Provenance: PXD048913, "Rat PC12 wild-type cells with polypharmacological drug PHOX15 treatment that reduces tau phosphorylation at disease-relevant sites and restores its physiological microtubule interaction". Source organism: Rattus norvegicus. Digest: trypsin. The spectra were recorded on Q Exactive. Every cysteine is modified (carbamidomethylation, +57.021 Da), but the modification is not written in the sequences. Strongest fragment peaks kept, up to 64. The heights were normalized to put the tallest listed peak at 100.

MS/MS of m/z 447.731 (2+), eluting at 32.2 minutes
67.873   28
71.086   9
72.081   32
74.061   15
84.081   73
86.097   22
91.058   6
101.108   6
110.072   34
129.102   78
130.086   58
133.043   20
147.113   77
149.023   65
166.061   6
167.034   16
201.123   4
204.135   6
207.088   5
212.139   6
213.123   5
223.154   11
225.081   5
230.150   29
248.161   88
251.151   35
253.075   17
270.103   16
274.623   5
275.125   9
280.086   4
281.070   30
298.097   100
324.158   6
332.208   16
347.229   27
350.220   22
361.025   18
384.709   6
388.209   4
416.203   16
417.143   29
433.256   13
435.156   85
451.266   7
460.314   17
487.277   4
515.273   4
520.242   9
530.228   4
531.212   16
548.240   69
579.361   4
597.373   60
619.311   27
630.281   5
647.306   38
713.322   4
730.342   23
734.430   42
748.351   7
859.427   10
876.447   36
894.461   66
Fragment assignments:
m/z 147.113: y1 +K
m/z 248.161: y2 +T
m/z 347.229: y3 +V
m/z 460.314: y4 +L
m/z 597.373: y5 +H
m/z 734.430: y6 +H
m/z 298.097: b2 +CH
m/z 435.156: b3 +H
m/z 548.240: b4 +L
m/z 274.623: b4^2
m/z 647.306: b5 +V
m/z 324.158: b5^2
m/z 748.351: b6 +T
m/z 129.102: y1-H2O
m/z 130.086: y1-NH3
m/z 230.150: y2-H2O
m/z 579.361: y5-H2O
m/z 280.086: b2-H2O
m/z 417.143: b3-H2O
m/z 530.228: b4-H2O
m/z 730.342: b6-H2O
m/z 133.043: a1
m/z 270.103: a2
m/z 520.242: a4
m/z 619.311: a5
m/z 894.461: prec
m/z 201.123: VT internal
m/z 223.154: HL-CO internal
m/z 251.151: HL internal
m/z 275.125: HH internal
m/z 350.220: HLV internal
m/z 388.209: HHL internal
m/z 451.266: HLVT internal
m/z 487.277: HHLV internal
m/z 72.081: imm V
m/z 74.061: imm T
m/z 84.081: imm K-NH3
m/z 86.097: imm L/I
m/z 101.108: imm K
m/z 110.072: imm H
Peptide matches:
1) CHHLVTK: high, 90%
Theoretical neutral mass: 893.4542 Da
Intensity explained: 78%
Backbone bonds with an ion: 6 of 6
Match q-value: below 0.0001
From protein: Tyrosine 3-monooxygenase (Th, P04177)
Protein's organism: Rattus norvegicus
Observed mass: 893.447 Da
Order not shown by the fragments: none